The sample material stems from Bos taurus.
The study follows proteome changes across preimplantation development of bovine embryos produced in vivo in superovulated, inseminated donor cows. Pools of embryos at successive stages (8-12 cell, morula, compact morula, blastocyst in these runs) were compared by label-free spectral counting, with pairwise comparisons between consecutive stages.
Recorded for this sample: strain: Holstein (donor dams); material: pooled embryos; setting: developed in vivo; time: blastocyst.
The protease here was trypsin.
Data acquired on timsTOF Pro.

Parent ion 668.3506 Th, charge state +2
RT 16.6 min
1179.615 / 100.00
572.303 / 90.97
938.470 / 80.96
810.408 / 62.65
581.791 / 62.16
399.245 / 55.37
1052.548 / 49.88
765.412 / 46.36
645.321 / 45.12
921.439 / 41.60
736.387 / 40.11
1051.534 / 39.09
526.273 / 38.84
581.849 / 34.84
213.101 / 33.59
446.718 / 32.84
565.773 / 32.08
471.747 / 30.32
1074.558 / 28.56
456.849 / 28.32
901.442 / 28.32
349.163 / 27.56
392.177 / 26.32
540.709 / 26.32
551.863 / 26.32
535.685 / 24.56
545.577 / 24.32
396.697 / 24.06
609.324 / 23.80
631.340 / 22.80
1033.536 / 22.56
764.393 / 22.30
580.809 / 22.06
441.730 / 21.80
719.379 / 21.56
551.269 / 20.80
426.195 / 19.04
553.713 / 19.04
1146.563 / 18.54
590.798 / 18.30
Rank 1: GVQLQTHPNVDK (prob. 0.99)
PTMs: none
Formula: C57H94N18O19
Calculated monoisotopic mass: 1334.6943 Da
Bond coverage: 6 of 11
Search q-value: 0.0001
Source protein: Coatomer subunit delta (ARCN1, P53619)
Residues: 324-335
Fragment assignments: y7-H2O 2+ at 396.697, int PNVD at 426.195, y9 2+ at 526.273, y5 at 572.303, y10-NH3 2+ at 581.791, b6-H2O at 609.324, y11-NH3 2+ at 631.340, b7 at 764.393, y7 at 810.408, y8-NH3 at 921.439, y8 at 938.470, y9-H2O at 1033.536, y9 at 1051.534, b10 at 1074.558, y10 at 1179.615